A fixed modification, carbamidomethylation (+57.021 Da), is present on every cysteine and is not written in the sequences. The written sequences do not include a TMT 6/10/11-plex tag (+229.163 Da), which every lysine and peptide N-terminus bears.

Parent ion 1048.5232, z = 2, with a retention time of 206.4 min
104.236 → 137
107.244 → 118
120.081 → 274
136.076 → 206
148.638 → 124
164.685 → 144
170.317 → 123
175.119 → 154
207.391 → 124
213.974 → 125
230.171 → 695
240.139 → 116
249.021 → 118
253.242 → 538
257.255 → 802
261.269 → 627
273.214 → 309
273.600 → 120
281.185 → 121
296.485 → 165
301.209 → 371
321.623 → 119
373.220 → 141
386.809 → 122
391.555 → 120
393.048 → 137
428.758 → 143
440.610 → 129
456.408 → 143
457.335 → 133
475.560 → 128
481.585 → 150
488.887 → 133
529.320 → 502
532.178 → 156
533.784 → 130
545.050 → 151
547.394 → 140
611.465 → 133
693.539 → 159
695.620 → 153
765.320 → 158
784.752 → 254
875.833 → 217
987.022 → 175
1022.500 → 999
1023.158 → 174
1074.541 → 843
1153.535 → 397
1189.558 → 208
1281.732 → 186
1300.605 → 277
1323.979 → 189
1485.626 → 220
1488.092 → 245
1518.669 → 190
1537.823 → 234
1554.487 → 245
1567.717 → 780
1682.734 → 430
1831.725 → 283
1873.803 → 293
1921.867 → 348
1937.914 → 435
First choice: ALDTNYDMFFYLPTR
Confidence: almost certain, 99%
Chemical formula: C95[13C]4H143N20[15N]O27S
Mass error: +1.5 ppm
Cleavages seen: 9 of 14
Protein: Uncharacterized protein (MGAL_10B087800, A0A8B6HRU8)
Position in protein: 2445-2459
Neutral mass: 2095.032 Da
Order not fixed by the main ion series: T4-Y6, F10-L12, P13-T14
Fragment annotation:
120.081: imm. F
136.076: imm. Y
175.119: y1
230.171: tag ion
273.214: a1
301.209: b1
373.220: y3
529.320: b3
1022.500: b7
1074.541: y8
1153.535: b8
1189.558: y9
1300.605: b9
1567.717: y12
1682.734: y13

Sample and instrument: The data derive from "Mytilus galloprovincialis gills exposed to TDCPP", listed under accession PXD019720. The origin of the sample is Mytilus galloprovincialis. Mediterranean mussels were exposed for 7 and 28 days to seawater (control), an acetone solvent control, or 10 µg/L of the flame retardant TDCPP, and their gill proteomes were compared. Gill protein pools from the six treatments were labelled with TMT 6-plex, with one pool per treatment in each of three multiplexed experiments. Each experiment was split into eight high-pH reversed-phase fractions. Sample details: run type: fraction series; material: gills; mixed conditions: control, solvent control (acetone) and TDCPP 10 µg/L at 7 and 28 days; extract: high pH reversed-phase peptide fraction; fraction: fraction 6. The sample was digested using trypsin. Data acquired on LTQ Orbitrap Elite.